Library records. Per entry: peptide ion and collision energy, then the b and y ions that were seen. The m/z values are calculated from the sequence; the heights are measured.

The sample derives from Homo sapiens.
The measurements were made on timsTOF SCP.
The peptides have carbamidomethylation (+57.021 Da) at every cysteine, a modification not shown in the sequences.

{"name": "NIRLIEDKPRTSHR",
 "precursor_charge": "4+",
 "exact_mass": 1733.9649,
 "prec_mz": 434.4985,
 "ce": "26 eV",
 "peaks": [[563.2916, 100, "y9++"], [441.2568, 90, "y7++"], [498.7703, 85, "y8++"], [780.9339, 49, "b13++"], [500.2576, 47, "y4"], [497.3194, 46, "b4"], [676.3757, 43, "y11++"], [377.2094, 38, "y6++"], [399.2099, 38, "y3"], [610.4035, 34, "b5"], [384.2354, 33, "b3"], [619.8336, 30, "y10++"]]}

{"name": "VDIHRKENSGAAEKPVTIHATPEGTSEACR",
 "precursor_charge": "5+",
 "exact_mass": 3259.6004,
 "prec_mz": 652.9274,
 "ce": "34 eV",
 "peaks": [[503.7166, 100, "y9++"], [406.1867, 56, "y3"], [622.2614, 56, "y5"], [639.8311, 52, "b12++"], [704.3524, 46, "b13++"], [496.7672, 41, "b8++"], [335.1496, 30, "y2"], [604.3126, 25, "b11++"], [723.3090, 25, "y6"], [992.5272, 23, "b8"], [909.3730, 22, "y8"], [780.3305, 21, "y7"], [1006.4258, 19, "y9"], [768.3999, 17, "b14++"], [535.2293, 15, "y4"], [540.2833, 14, "b9++"], [866.4604, 13, "b16++"], [465.2456, 11, "b4"]]}

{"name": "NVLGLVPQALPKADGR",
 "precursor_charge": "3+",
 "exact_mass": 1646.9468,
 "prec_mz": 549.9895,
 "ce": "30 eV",
 "peaks": [[526.7960, 100, "y10++"], [576.3302, 74, "y11++"], [643.3522, 43, "y6"], [827.4734, 38, "y8"], [214.1186, 30, "b2"], [661.3830, 29, "y13++"], [955.5320, 26, "y9"], [497.3082, 23, "b5"], [756.4363, 23, "y7"], [546.2994, 21, "y5"], [414.2403, 16, "y8++"], [418.2045, 15, "y4"], [1052.5847, 13, "y10"], [478.2696, 10, "y9++"], [232.1404, 9, "y2"], [767.4592, 7, "y15++"], [327.2027, 4, "b3"]]}

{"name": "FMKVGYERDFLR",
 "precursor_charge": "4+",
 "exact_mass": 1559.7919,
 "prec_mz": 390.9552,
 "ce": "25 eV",
 "peaks": [[641.8488, 100, "y10++"], [288.2030, 83, "y2"], [499.7563, 83, "y7++"], [528.2671, 65, "y8++"], [418.2247, 63, "y6++"], [435.2714, 50, "y3"], [550.2984, 47, "y4"], [577.8013, 46, "y9++"], [353.7034, 43, "y5++"]]}